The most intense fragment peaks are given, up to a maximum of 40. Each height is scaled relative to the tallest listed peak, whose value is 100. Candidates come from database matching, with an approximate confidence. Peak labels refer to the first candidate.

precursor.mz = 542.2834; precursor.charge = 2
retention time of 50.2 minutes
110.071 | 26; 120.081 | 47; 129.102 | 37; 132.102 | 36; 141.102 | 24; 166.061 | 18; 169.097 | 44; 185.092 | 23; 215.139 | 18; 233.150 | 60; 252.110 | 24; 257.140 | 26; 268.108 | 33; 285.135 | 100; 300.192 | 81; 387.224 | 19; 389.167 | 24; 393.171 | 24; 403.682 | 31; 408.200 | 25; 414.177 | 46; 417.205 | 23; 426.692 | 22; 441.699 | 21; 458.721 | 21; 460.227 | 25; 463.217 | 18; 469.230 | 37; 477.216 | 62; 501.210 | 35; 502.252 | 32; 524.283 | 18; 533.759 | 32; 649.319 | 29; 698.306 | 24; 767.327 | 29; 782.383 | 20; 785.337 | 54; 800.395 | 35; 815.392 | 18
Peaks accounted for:
132.102  y_1
233.150  y_2
252.110  b_2
389.167  b_3
502.252  b_4
649.319  b_5
215.139  y_2-H2O
417.205  b_7-H2O^2
110.071  immonium H
120.081  immonium F
Rank 1: NHHLFTTTI, 99%
Mods: none | Formula: C49H74N14O14 | Mass error: +1.2 ppm | Share of listed intensity explained: 24% | Source protein: Tight junction protein 1 (TJP1, Q07157) | Position in protein: 765-773 | Organism: Homo sapiens | Precursor neutral mass: 1082.552 Da
Likely co-fragmented peptide: FHEFHSPAL [z=2] - b_2 285.135, y_3 300.192, y_4 387.224, b_3 414.177, y_5 524.283, b_5 698.306, b_6 785.337, y_7 800.395

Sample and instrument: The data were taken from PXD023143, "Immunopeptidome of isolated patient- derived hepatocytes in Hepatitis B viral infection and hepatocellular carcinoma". Derived from Homo sapiens. Experimental condition: extract: HLA-I bound peptides (immunoprecipitation). The peptides under study were measured in the absence of a protease digestion step. Acquisition details: instrument Orbitrap Fusion Lumos, fragmentation HCD.